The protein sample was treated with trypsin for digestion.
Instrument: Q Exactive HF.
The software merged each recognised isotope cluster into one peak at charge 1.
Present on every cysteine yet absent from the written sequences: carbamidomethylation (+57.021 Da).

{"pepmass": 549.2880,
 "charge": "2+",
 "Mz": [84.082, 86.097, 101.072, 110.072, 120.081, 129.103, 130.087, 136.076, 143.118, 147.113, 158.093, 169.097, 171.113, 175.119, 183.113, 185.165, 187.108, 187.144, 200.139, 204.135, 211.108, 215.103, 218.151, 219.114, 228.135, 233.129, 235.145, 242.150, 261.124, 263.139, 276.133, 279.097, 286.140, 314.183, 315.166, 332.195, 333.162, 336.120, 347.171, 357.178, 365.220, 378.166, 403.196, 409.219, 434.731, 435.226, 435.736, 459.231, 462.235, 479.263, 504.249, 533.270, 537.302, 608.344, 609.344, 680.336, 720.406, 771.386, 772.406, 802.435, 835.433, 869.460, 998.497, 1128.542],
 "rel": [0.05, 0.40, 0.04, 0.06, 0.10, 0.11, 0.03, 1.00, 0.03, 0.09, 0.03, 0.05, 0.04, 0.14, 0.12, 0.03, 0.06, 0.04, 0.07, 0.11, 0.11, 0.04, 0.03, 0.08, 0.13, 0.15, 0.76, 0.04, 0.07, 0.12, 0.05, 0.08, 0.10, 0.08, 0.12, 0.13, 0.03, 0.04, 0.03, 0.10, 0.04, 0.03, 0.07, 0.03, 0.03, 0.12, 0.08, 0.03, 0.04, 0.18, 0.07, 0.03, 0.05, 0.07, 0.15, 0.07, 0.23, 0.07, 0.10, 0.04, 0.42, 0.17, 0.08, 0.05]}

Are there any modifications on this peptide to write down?
None.

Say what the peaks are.
147.113,y1
204.135,y2
332.195,y3
479.263,y4
720.406,y7
835.433,y8
998.497,y9
263.139,b2
378.166,b3
129.103,y1-H2O
130.087,y1-NH3
187.108,y2-NH3
314.183,y3-H2O
315.166,y3-NH3
462.235,y4-NH3
533.270,y5-NH3
409.219,y8-H2O++
235.145,a2
143.118,internal GL-CO
171.113,internal GL
219.114,internal AF
242.150,internal GLA
276.133,internal FQ
279.097,internal YD
286.140,internal DGL
336.120,internal YDG
347.171,internal AFQ
357.178,internal DGLA
84.082,imm. K-NH3
86.097,imm. L/I
101.072,imm. Q
120.081,imm. F
136.076,imm. Y

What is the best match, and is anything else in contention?
VYDGLAFQGK
ID confidence: 90%
Close rivals: none found

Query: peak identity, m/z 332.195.
m/z 332.195 = y3; the last 3 residues (QGK), charge 1+.

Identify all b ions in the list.
b2 and b3.

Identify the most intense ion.
The peak at m/z 136.076 is the ion imm. Y, which here means the immonium ion of tyrosine.

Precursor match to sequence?
Taking 549.2849 as the calculated m/z, the error equals +5.6 ppm.